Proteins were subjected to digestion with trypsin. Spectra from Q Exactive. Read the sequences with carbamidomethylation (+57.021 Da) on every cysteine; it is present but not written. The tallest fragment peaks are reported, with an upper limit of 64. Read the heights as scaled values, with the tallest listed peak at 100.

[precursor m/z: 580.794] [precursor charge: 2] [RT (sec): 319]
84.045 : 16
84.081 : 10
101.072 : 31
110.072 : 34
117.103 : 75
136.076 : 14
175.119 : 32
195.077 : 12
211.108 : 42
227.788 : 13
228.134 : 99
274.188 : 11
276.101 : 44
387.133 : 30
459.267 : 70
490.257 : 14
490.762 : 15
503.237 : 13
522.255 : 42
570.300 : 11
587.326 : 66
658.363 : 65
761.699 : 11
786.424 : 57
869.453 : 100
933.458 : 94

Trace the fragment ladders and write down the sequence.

In neutral form, the 2+ precursor at m/z 580.794 has a mass of 1159.573 Da.

y-ion ladder, read starting at the C-terminus, from H2O plus a proton (19.018):
y1 175.119: +156.101 = R
y2 274.188: +99.069 = V
y4 459.267: +185.079 = a gap that could be A + N, or G + Q
y5 587.326: +128.059 = Q
y6 658.363: +71.037 = A
y7 786.424: +128.061 = Q
y8 933.458: +147.034 = M(+15.99)
Delta mass, final y ion to intact peptide (MH+): 227.12 = a gap that could be A + R, or L/I + N, or Q + V

Result: [227.12]M(ox)QAQ[185.079]VR, incomplete where a mass is shown.

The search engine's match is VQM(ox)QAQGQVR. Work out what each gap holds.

- VQ: calculated 227.127, observed 227.12
- GQ: calculated 185.080, observed 185.079
Whole peptide: calculated 1159.577 Da, measured 1159.573.

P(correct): 0.99
Identified fragments:
84.05: immonium Q-NH3
101.07: immonium Q
175.12: y1+
211.11: b2-NH3+
228.13: b2+
274.19: y2+
276.10: internal-QM(ox)
459.27: y4+
570.30: y5-NH3+
587.33: y5+
658.36: y6+
786.42: y7+
869.45: y8-CH4SO+
933.46: y8+